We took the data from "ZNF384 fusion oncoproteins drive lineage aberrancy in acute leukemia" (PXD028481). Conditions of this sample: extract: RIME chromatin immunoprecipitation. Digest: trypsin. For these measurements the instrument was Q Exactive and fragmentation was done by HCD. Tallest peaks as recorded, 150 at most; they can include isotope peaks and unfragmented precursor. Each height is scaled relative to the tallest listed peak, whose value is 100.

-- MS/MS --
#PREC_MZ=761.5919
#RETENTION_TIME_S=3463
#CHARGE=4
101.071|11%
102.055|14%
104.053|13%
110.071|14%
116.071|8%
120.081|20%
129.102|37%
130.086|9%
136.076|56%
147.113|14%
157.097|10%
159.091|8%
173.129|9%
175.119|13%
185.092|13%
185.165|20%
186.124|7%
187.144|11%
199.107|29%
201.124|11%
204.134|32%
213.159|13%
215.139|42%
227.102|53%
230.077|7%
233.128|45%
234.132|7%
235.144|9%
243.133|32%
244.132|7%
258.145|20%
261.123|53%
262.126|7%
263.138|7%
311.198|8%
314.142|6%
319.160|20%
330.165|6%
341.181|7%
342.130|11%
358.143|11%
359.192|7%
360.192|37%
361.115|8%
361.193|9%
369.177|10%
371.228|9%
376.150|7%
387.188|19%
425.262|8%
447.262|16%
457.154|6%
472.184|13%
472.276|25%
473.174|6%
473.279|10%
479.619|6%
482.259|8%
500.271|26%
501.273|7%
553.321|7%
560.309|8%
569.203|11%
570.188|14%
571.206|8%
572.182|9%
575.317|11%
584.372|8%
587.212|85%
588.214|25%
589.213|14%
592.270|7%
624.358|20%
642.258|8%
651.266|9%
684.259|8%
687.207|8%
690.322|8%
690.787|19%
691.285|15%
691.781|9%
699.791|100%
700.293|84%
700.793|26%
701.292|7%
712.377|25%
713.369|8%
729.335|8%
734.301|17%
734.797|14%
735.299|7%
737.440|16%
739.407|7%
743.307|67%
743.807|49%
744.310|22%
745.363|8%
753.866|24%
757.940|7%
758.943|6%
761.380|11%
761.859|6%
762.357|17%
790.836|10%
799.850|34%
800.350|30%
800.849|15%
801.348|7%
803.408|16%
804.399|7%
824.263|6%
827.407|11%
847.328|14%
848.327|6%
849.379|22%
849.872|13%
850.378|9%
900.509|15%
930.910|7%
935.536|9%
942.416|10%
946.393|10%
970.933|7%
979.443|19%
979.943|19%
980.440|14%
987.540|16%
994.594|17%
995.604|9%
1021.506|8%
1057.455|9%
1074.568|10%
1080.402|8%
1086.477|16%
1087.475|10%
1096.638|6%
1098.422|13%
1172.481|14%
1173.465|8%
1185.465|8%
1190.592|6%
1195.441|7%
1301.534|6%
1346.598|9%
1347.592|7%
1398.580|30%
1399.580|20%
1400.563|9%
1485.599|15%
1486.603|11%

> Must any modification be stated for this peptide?
Nope.

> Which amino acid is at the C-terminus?
The residue is lysine (K).

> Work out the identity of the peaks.
147.11 (y1 +K), 204.13 (y2 +G), 319.16 (y3 +D), 575.32 (y5 +QK), 712.38 (y6 +H), 827.41 (y7 +D), 1057.46 (y9 +DD), 1172.48 (y10 +D), 1301.53 (y11 +E), 651.27 (y11++), 1398.58 (y12 +P), 699.79 (y12++), 1485.60 (y13 +S), 743.31 (y13++), 799.85 (y14++ +L), 849.38 (y15++ +V), 930.91 (y16++ +Y), 979.44 (y17++ +P), 243.13 (b2 +LE), 330.17 (b3 +S), 387.19 (b4 +G), 500.27 (b5 +L), 1086.48 (b10), 1346.60 (b12 +PY), 129.10 (y1-H2O), 130.09 (y1-NH3), 186.12 (y2-H2O), 642.26 (y11-H2O++), 690.79 (y12-H2O++), 734.30 (y13-H2O++), 970.93 (y17-NH3++), 369.18 (b4-H2O), 482.26 (b5-H2O), 215.14 (a2), 359.19 (a4), 472.28 (a5), 157.10 (internal SP-CO), 173.13 (internal LS-CO), 185.09 (internal SP), 185.17 (internal VL-CO), 199.11 (internal PE-CO), 201.12 (internal LS), 213.16 (internal VL), 227.10 (internal PE), 230.08 (internal ND), 233.13 (internal PY-CO), 235.14 (internal YV-CO), 258.15 (internal SGL), 261.12 (internal PY), 263.14 (internal YV), 342.13 (internal PED), 358.14 (internal PEM), 360.19 (internal PYV), 361.12 (internal MND), 376.15 (internal DPY), 457.15 (internal PEDD), 472.18 (internal PEMN), 473.28 (internal PYVL), 560.31 (internal PYVLS), 572.18 (internal PEDDD), 587.21 (internal PEMND), 687.21 (internal PEDDDD), 101.07 (immonium Q), 102.06 (immonium E), 104.05 (immonium M), 110.07 (immonium H), 136.08 (immonium Y), 234.13 (internal PY-CO M+1), 262.13 (internal PY M+1), 361.19 (internal PYV M+1), 501.27 (b5 M+1), 588.21 (internal PEMND M+1), 589.21 (internal PEMND M+2), 691.29 (y12-H2O++ M+1), 691.78 (y12-H2O++ M+2), 700.29 (y12++ M+1), 700.79 (y12++ M+2), 701.29 (y12++ M+3), 734.80 (y13-H2O++ M+1), 735.30 (y13-H2O++ M+2), 743.81 (y13++ M+1), 744.31 (y13++ M+2), 800.35 (y14++ M+1), 800.85 (y14++ M+2), 801.35 (y14++ M+3), 979.94 (y17++ M+1), 980.44 (y17++ M+2), 1087.48 (b10 M+1), 1347.59 (b12 M+1), 1399.58 (y12 M+1), 1486.60 (y13 M+1)

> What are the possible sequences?
#1 LESGLPEMNDPYVLSPEDDDDHQKDGK | almost certain

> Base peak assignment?
m/z 699.791 corresponds to y12++, i.e. the last 12 residues (PEDDDDHQKDGK), charge 2+.

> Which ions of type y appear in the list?
y1, y2, y3, y5, y6, y7, y9, y10, y11, y12, y13, y14, y15, y16 and y17.

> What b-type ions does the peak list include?
b2, b3, b4, b5, b10 and b12.

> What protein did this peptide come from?
Zinc finger protein 384 (ZNF384, Q8TF68), residues 200 to 226.